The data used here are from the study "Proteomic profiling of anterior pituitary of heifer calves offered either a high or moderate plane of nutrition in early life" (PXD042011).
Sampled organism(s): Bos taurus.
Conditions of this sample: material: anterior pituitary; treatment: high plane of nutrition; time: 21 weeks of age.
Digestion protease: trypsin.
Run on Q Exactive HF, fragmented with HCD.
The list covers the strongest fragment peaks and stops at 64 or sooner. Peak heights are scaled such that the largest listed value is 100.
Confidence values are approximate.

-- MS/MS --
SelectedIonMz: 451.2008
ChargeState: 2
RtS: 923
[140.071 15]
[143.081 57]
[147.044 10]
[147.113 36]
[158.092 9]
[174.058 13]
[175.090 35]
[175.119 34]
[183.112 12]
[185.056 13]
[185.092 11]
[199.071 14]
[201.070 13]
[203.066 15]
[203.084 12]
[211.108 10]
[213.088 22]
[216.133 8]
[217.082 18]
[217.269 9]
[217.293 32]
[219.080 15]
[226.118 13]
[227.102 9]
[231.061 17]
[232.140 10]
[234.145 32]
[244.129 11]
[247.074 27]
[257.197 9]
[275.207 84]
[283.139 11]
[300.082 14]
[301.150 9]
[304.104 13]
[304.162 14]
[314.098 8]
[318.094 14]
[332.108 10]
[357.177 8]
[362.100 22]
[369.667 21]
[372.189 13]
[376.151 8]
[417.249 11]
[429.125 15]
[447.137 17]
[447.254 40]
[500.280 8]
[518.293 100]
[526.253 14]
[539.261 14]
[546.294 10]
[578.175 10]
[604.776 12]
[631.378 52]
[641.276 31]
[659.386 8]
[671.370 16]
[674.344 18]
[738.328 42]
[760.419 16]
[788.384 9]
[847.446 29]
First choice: YPDYESK (0.98)
Modifications: none | Formula: C41H56N8O15 | Theoretical neutral mass: 900.3865 Da | Precursor error: +0.6 ppm | Bond coverage: 5 of 6 | Organism: Bos taurus | Neutral mass: 900.387 Da
Peak annotations: 147.113 (y1), 216.133 (y2-18), 234.145 (y2), 369.667 (y6(2+)), 376.151 (b3), 526.253 (y4), 641.276 (y5), 738.328 (y6)
Probably mixed in: AAMDDSEIAGDKK [z=3] - 143.081 (b2), 275.207 (y2), 447.254 (y4), 518.293 (y5), 631.378 (y6), 760.419 (y7), 847.446 (y8)